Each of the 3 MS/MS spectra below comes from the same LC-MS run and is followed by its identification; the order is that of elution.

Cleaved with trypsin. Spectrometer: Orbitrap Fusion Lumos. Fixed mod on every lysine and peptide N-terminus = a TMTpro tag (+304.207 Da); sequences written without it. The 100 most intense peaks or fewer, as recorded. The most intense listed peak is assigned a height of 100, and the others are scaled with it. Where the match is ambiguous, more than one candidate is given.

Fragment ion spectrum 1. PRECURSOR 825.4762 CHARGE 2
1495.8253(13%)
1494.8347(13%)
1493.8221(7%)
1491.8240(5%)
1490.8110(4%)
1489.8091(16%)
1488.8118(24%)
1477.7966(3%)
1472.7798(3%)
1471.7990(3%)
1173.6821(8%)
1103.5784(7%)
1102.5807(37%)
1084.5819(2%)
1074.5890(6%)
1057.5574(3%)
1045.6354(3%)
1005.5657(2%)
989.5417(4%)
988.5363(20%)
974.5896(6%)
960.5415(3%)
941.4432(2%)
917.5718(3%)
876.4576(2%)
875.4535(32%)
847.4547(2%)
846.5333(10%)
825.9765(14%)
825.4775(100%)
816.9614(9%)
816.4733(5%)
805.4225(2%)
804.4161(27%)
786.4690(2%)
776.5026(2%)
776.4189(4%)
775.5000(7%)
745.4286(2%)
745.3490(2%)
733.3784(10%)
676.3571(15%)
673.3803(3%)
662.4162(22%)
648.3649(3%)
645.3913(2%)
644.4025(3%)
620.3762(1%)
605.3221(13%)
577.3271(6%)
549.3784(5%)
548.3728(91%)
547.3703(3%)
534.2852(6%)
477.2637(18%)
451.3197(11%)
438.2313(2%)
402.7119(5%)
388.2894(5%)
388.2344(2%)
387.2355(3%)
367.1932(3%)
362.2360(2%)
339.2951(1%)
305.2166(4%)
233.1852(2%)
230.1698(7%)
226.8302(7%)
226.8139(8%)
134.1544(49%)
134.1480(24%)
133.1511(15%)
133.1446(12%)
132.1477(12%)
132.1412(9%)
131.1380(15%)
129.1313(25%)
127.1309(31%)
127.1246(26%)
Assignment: GDGAAGAALNPK
Est. probability: 99%
Modifications: only the fixed ones
Identified fragments: 127.1246 is tag reporter, 127.1309 is tag reporter, 129.1313 is tag reporter, 131.1380 is tag reporter, 132.1412 is tag reporter, 132.1477 is tag reporter, 133.1446 is tag reporter, 133.1511 is tag reporter, 134.1480 is tag reporter, 134.1544 is tag reporter, 305.2166 is cleaved tag, 362.2360 is b1, 451.3197 is y1, 477.2637 is b2, 534.2852 is b3, 548.3728 is y2, 549.3784 is y2 M+1, 577.3271 is a4, 605.3221 is b4, 644.4025 is y3-H2O, 645.3913 is y3-NH3, 648.3649 is a5, 662.4162 is y3, 676.3571 is b5, 733.3784 is b6, 775.5000 is y4, 776.4189 is a7, 776.5026 is y4 M+1, 804.4161 is b7, 805.4225 is b7 M+1, 816.4733 is p-H2O++, 816.9614 is p-NH3++, 825.4775 is p++, 825.9765 is p++ M+1, 846.5333 is y5, 847.4547 is a8, 875.4535 is b8, 876.4576 is b8 M+1, 917.5718 is y6, 960.5415 is a9, 974.5896 is y7, 988.5363 is b9, 989.5417 is b9 M+1, 1045.6354 is y8, 1074.5890 is a10, 1102.5807 is b10, 1103.5784 is b10 M+1, 1173.6821 is y10

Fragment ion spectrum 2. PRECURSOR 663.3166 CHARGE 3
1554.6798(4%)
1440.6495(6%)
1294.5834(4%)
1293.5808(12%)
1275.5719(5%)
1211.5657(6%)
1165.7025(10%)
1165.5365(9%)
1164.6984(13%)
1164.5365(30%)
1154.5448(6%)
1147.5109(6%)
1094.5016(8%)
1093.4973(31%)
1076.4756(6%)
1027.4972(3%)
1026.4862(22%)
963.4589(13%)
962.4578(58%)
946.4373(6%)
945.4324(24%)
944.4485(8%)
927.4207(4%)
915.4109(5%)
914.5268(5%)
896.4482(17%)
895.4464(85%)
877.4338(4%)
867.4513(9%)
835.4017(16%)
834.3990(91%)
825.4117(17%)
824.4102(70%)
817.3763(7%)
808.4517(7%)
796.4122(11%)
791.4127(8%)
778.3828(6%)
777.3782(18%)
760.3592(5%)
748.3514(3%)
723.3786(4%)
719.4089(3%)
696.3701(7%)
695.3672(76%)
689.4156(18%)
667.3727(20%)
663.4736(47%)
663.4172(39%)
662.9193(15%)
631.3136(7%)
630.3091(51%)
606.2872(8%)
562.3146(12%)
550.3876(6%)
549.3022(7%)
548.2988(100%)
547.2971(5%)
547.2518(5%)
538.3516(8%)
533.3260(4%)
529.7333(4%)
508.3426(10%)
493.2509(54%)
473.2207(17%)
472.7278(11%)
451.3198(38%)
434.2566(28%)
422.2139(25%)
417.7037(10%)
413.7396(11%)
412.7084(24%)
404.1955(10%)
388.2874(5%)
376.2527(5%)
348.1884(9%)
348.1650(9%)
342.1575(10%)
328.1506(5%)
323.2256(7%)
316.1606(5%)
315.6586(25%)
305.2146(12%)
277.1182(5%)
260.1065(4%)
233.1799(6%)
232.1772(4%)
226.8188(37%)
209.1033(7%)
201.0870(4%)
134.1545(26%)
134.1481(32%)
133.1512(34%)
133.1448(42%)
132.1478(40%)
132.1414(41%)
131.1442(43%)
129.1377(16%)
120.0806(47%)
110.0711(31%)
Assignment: ENFEAMQGFHAGW[Trp->Kynurenin]R
Est. probability: 90%
Modifications: oxidation to kynurenine on W13
Identified fragments: 110.0711 is H immonium, 120.0806 is F immonium, 129.1377 is tag reporter, 131.1442 is tag reporter, 132.1414 is tag reporter, 132.1478 is tag reporter, 133.1448 is tag reporter, 133.1512 is tag reporter, 134.1481 is tag reporter, 134.1545 is tag reporter, 201.0870 is int EA, 209.1033 is int HA, 260.1065 is int MQ, 277.1182 is int FE, 305.2146 is cleaved tag, 315.6586 is y5++, 316.1606 is y5++ M+1, 342.1575 is int GFH, 348.1650 is y2-NH3, 417.7037 is y7++, 422.2139 is y3, 434.2566 is b1, 473.2207 is y8-NH3++, 493.2509 is y4, 547.2518 is y9++, 548.2988 is b2, 549.3022 is b2 M+1, 630.3091 is y5, 631.3136 is y5 M+1, 667.3727 is a3, 695.3672 is b3, 696.3701 is b3 M+1, 748.3514 is b10++, 777.3782 is y6, 778.3828 is y6 M+1, 796.4122 is a4, 817.3763 is y7-NH3, 824.4102 is b4, 825.4117 is b4 M+1, 834.3990 is y7, 835.4017 is y7 M+1, 867.4513 is a5, 877.4338 is b5-H2O, 895.4464 is b5, 896.4482 is b5 M+1, 945.4324 is y8-NH3, 946.4373 is y8-NH3 M+1, 962.4578 is y8, 963.4589 is y8 M+1, 1026.4862 is b6, 1027.4972 is b6 M+1, 1076.4756 is y9-NH3, 1093.4973 is y9, 1094.5016 is y9 M+1, 1147.5109 is y10-NH3, 1154.5448 is b7, 1164.5365 is y10, 1165.5365 is y10 M+1, 1211.5657 is b8, 1275.5719 is y11-H2O, 1293.5808 is y11, 1294.5834 is y11 M+1, 1440.6495 is y12, 1554.6798 is y13

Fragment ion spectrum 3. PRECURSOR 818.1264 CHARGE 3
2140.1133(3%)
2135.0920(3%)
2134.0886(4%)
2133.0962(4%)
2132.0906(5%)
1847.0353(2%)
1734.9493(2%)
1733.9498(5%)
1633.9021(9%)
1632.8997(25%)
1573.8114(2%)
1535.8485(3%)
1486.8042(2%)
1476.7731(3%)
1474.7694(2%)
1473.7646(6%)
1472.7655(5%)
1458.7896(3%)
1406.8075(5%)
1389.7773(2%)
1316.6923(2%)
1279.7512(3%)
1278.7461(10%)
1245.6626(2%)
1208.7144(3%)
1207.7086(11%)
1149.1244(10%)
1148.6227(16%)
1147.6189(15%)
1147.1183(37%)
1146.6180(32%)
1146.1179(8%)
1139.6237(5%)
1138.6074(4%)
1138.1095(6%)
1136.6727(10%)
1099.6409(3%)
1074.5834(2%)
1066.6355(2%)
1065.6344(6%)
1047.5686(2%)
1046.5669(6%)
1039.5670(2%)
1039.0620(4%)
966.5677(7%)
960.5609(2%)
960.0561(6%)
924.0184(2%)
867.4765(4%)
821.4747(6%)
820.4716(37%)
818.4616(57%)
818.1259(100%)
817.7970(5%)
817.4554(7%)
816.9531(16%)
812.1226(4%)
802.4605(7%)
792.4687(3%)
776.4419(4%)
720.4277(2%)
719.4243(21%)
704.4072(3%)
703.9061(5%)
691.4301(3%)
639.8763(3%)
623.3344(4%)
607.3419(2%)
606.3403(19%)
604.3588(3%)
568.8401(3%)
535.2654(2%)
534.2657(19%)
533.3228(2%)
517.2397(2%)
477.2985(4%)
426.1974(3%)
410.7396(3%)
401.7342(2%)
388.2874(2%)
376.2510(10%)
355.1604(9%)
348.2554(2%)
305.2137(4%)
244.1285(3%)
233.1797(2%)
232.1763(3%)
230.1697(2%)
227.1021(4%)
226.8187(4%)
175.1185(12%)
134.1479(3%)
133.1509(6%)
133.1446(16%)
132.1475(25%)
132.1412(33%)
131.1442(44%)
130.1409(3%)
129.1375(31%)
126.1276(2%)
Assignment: ATELTPEQAAAVKPFDR
Est. probability: 99%
Modifications: only the fixed ones
Identified fragments: 126.1276 is tag reporter, 129.1375 is tag reporter, 130.1409 is tag reporter, 131.1442 is tag reporter, 132.1412 is tag reporter, 132.1475 is tag reporter, 133.1446 is tag reporter, 133.1509 is tag reporter, 134.1479 is tag reporter, 175.1185 is y1, 227.1021 is int PE, 305.2137 is cleaved tag, 348.2554 is a1, 355.1604 is int PEQ, 376.2510 is b1, 426.1974 is int PEQA, 477.2985 is b2, 517.2397 is y4-NH3, 533.3228 is y6++, 534.2657 is y4, 535.2654 is y4 M+1, 568.8401 is y7++, 604.3588 is y8++, 606.3403 is b3, 607.3419 is b3 M+1, 639.8763 is y9++, 691.4301 is a4, 703.9061 is y10++, 704.4072 is y10++ M+1, 719.4243 is b4, 720.4277 is b4 M+1, 802.4605 is b5-H2O, 812.1226 is p-H2O+++, 818.1259 is p+++, 818.4616 is p+++ M+1, 820.4716 is b5, 821.4747 is b5 M+1, 867.4765 is y13++, 924.0184 is y14++, 960.0561 is b13++, 960.5609 is b13++ M+1, 966.5677 is y5, 1039.0620 is y16++, 1039.5670 is y16++ M+1, 1046.5669 is b7, 1047.5686 is b7 M+1, 1065.6344 is y6, 1066.6355 is y6 M+1, 1136.6727 is y7, 1139.6237 is b16++, 1207.7086 is y8, 1208.7144 is y8 M+1, 1245.6626 is b9, 1278.7461 is y9, 1279.7512 is y9 M+1, 1316.6923 is b10, 1389.7773 is y10-NH3, 1406.8075 is y10, 1486.8042 is b12, 1535.8485 is y11, 1632.8997 is y12, 1633.9021 is y12 M+1, 1733.9498 is y13, 1734.9493 is y13 M+1, 1847.0353 is y14